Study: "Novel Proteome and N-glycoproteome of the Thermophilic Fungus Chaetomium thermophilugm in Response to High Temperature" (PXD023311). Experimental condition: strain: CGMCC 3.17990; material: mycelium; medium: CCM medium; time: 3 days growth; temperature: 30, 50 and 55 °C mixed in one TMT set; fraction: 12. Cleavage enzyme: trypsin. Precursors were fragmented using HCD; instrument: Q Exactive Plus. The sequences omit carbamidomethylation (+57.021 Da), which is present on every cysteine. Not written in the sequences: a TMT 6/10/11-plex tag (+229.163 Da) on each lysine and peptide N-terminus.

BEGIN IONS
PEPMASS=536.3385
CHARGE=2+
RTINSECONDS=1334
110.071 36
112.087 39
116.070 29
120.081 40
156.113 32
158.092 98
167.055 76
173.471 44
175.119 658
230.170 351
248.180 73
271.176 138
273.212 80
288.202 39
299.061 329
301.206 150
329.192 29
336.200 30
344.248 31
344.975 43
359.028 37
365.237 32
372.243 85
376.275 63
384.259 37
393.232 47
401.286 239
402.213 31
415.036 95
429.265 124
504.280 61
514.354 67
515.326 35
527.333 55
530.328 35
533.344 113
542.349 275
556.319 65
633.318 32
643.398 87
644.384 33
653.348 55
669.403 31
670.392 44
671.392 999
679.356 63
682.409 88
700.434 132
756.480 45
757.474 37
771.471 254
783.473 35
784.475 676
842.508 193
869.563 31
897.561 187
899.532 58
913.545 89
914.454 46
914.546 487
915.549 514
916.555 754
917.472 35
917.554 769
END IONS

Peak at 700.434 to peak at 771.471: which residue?
Taking the difference yields 71.037, in agreement with alanine (A), residue mass 71.037.

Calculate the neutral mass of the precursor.
It is 1070.662 Da, since (m/z − 1.00728) × 2 gives that value.

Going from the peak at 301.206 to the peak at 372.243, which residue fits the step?
A residue mass of 71.037, that of alanine (A), matches the observed gap of 71.037.

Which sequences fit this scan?
  AAGIELLR: very strong

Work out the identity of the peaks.
112.087,imm(R-NH3)
158.092,y1-NH3
175.119,y1
230.170,tag ion
271.176,y2-NH3
273.212,a1
288.202,y2
301.206,b1
344.248,a2
372.243,b2
384.259,y3-NH3
401.286,y3
429.265,b3
514.354,a4
527.333,precursor-H2O 2+
530.328,y4
542.349,b4
643.398,a5
671.392,b5
700.434,y6
756.480,a6
771.471,y7
784.475,b6
869.563,a7
897.561,b7

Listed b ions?
b1, b2, b3, b4, b5, b6 and b7.

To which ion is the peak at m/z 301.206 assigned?
The peak at m/z 301.206 is assigned to b1, which represents the first residue (A), charge 1+.

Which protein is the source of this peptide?
Signal recognition particle subunit SRP72 (CTHT_0028810, G0S7U1, Chaetomium thermophilum), residues 477 to 484.